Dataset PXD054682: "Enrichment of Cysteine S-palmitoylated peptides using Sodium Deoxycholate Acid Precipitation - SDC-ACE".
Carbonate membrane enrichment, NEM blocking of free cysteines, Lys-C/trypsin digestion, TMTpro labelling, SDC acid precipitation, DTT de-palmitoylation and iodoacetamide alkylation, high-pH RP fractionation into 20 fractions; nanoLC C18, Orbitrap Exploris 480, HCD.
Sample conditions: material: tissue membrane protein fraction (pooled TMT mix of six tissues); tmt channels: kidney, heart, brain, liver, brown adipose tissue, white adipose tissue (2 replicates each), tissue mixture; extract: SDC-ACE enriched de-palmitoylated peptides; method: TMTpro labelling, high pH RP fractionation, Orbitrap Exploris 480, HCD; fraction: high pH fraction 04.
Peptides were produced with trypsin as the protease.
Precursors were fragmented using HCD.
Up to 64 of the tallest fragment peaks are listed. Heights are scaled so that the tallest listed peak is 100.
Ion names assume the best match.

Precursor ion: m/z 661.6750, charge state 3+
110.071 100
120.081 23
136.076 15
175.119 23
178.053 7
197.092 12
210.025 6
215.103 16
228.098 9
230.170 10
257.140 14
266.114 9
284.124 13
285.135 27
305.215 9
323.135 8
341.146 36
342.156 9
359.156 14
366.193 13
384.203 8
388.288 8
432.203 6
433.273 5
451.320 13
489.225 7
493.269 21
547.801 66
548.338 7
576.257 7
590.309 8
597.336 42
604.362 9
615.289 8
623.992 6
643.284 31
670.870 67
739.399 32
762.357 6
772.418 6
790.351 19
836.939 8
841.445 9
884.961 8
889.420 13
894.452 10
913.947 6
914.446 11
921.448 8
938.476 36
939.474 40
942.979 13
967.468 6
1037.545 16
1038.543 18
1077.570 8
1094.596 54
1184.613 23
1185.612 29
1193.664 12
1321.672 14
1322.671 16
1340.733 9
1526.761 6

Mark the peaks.
imm. H 110.071 | y(8) 2+ 670.870 | y(6) 2+ 547.801 | y(6) 1094.596 | y(7) 2+ 597.336 | b(4)-H2O 341.146 | y(9) 2+ 739.399 | b(6) 643.284 | int FH 285.135 | imm. F 120.081 | y(1) 175.119 | b(7) 790.351 | b(2) 215.103 | int FH-CO 257.140 | b(4) 359.156 | b(3)-H2O 284.124 | b(8) 889.420 | y(7) 1193.664 | b(2)-H2O 197.092 | int GFH 342.156 | y(11) 2+ 841.445 | y(8) 1340.733 | tag ion 305.215 | a(6) 615.289 | y(6)-NH3 1077.570 | int HFV 384.203 | y(12) 3+ 590.309 | y(12) 2+ 884.961 | int GFHF 489.225 | a(7) 762.357 | y(13) 3+ 623.992 | int FHF 432.203

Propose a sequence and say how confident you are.
(ac)-ATSGFHFVPC(cam)ETK(tmtpro)R (prob. 0.99)